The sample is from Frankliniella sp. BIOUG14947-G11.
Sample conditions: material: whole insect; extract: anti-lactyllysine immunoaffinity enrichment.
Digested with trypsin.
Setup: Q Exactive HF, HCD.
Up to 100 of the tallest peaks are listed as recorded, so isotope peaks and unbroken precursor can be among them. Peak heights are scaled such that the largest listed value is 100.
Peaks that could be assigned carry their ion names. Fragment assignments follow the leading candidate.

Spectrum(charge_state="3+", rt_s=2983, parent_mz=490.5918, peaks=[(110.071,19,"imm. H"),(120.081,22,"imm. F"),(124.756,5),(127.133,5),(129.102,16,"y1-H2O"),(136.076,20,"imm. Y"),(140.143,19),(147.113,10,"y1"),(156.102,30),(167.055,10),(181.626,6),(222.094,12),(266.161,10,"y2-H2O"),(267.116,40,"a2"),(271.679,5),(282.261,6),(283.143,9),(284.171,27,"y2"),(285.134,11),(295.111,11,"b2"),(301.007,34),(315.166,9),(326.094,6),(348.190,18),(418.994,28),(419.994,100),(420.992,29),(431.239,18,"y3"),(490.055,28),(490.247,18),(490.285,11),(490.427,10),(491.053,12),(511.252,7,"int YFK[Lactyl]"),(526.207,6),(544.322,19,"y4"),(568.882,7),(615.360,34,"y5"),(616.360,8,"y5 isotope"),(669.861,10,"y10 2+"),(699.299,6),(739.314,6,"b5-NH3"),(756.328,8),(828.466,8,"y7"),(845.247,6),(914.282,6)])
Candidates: {"MYFK[Lactyl]NVAIFHK": "90%"}
Elemental formula: C71H104N16O16S; Cleavages seen: 8 of 10; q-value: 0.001